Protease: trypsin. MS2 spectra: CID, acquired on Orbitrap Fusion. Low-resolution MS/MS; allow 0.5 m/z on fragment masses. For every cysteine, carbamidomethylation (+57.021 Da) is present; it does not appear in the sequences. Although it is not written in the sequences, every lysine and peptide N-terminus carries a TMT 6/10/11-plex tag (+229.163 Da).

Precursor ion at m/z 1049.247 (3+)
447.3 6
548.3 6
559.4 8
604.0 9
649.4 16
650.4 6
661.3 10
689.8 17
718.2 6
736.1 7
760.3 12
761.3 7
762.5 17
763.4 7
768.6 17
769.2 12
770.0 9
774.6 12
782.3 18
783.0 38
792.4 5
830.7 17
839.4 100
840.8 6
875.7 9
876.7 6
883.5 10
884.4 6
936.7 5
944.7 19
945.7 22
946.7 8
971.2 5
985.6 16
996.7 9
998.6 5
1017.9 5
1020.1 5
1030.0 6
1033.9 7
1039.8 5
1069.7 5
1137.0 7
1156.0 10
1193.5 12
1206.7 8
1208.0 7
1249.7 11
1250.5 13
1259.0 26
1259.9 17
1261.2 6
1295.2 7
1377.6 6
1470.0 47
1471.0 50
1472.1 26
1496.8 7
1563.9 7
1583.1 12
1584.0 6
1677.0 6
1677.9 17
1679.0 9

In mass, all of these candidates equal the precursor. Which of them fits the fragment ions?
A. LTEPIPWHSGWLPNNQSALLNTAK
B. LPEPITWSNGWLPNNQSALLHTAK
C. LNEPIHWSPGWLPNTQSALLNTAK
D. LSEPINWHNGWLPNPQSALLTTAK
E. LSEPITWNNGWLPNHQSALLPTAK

LSEPINWHNGWLPNPQSALLTTAK (D).

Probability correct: 0.99
Marked peaks: 447.3 y2+, 548.3 y3+, 559.4 b3+, 604.0 b8++, 649.4 y4+, 650.4 y4+ M+1, 661.3 b9++, 689.8 b10++, 762.5 y5+, 763.4 y5+ M+1, 792.4 y13++, 839.4 b12++, 875.7 y6+, 876.7 y6+ M+1, 883.5 b6+, 884.4 b6+ M+1, 944.7 b14++, 1033.9 y8+, 1069.7 b7+, 1206.7 b8+, 1259.0 y10+, 1259.9 y10+ M+1, 1470.0 y12+, 1471.0 y12+ M+1, 1563.9 b11+, 1583.1 y13+, 1584.0 y13+ M+1, 1677.0 b12+